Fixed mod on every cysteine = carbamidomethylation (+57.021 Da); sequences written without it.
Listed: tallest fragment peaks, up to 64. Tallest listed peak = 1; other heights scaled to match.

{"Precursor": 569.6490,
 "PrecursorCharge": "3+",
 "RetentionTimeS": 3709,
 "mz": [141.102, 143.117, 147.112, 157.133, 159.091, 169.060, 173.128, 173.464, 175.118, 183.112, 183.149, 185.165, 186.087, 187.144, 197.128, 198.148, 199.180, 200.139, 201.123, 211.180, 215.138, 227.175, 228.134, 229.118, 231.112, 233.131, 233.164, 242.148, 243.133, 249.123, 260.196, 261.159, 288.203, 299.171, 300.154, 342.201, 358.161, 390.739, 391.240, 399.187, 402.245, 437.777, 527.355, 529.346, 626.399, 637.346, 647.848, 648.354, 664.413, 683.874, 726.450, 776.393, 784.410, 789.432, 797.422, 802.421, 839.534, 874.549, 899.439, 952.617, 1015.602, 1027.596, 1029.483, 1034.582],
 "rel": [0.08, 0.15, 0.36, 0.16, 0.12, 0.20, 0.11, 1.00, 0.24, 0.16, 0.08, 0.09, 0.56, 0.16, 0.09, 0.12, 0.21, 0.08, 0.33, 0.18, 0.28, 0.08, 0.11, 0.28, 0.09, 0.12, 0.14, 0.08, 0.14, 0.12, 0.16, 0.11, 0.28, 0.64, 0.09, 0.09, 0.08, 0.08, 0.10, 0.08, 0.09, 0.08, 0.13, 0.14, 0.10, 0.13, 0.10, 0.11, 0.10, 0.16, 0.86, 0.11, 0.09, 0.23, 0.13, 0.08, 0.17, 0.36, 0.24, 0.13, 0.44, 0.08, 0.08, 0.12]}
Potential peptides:
* LDIAM[Oxidation]ICPLHGPILK 99%
PTMs: oxidation on M5
Elemental formula: C77H131N19O20S2
Precursor error: -0.4 ppm
Matched intensity: 22%
Backbone bonds with an ion: 11 of 14
Observed mass: 1705.925 Da
Specificity: one end was not made by the enzyme
Matched peaks:
m/z 147.112: y1
m/z 874.549: y8
m/z 201.123: a2
m/z 229.118: b2
m/z 260.196: y2
m/z 187.144: y3(2+)
m/z 527.355: y5
m/z 797.422: y14(2+)
m/z 1034.582: y9
m/z 648.354: y11(2+)+i
m/z 647.848: y11(2+)
m/z 664.413: y6
m/z 342.201: b3
m/z 300.154: int. DIA
m/z 437.777: y8(2+)

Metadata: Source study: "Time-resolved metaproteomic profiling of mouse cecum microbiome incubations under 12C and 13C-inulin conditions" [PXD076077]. Peptides were generated by digestion with trypsin. Fragmentation was carried out by HCD, with Orbitrap Fusion as the instrument.